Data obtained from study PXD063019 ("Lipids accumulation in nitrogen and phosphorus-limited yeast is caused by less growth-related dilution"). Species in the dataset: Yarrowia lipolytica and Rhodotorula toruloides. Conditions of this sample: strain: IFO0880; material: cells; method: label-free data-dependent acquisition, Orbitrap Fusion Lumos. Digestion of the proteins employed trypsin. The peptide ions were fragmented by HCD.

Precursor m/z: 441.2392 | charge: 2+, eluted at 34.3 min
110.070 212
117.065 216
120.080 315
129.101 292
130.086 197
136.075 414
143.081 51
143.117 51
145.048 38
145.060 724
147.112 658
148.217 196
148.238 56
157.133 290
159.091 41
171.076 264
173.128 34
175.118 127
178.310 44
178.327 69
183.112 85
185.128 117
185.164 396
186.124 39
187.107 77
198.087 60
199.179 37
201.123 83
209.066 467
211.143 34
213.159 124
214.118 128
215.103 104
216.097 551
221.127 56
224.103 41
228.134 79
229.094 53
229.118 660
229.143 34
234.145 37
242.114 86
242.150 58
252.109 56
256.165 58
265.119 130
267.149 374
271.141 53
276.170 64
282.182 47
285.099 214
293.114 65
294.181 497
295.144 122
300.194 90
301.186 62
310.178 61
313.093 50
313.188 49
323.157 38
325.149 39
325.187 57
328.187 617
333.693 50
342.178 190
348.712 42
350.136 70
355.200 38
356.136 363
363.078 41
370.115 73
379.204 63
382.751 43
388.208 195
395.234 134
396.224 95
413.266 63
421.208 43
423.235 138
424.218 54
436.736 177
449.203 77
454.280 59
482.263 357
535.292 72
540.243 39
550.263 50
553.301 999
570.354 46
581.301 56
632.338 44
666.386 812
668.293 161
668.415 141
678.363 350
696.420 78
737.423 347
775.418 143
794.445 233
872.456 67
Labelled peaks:
* 147.112 = y1
* 294.181 = y2
* 395.234 = y3
* 482.263 = y4
* 553.301 = y5
* 666.386 = y6
* 333.693 = y6²⁺
* 737.423 = y7
* 794.445 = y8
* 145.060 = b2
* 216.097 = b3
* 129.101 = y1-H2O
* 130.086 = y1-NH3
* 276.170 = y2-H2O
* 535.292 = y5-H2O
* 325.187 = y6-NH3²⁺
* 198.087 = b3-H2O
* 117.065 = a2
* 242.150 = int(GAL)
* 256.165 = int(ALA)
* 313.188 = int(GALA)
* 120.080 = immonium F
Sequences that fit:
1. SGALASTFK [high, 99%]
Modified residues: none; Elemental formula: C39H64N10O13; Calculated mass: 880.4654 Da; Error: -1.8 ppm; Share of listed intensity explained: 41%; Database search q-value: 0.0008